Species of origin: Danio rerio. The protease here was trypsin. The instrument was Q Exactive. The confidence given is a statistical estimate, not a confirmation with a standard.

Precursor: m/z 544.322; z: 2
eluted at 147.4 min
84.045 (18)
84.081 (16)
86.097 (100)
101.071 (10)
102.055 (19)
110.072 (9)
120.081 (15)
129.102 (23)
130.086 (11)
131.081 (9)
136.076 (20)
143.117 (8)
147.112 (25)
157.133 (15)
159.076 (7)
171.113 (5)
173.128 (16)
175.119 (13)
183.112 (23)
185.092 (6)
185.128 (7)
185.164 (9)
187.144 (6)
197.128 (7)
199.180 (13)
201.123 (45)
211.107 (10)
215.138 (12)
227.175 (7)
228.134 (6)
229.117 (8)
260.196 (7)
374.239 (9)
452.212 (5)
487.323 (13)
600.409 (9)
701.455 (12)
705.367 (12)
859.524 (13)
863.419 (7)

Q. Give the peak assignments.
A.
147.112  y1
260.196  y2
374.239  y3
487.323  y4
600.409  y5
701.455  y6
859.524  y8
229.117  b2
129.102  y1-H2O
130.086  y1-NH3
211.107  b2-H2O
102.055  a1
201.123  a2
131.081  internal GT-CO
159.076  internal GT
187.144  internal TL-CO
197.128  internal TL-H2O
199.180  internal LL-CO
215.138  internal TL
227.175  internal LL
228.134  internal LN
84.045  imm(E-H2O)
84.081  imm(K-NH3)
86.097  imm(L/I)

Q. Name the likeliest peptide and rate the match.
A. EVGTTLLNIK (99%)

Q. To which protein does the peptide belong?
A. Cadherin-17 precursor (cdh17, A0AB13A8W0), residues 512 to 521.

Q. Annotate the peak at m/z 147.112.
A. The identity of the m/z 147.112 peak is y1: the last residue (K), charge 1+.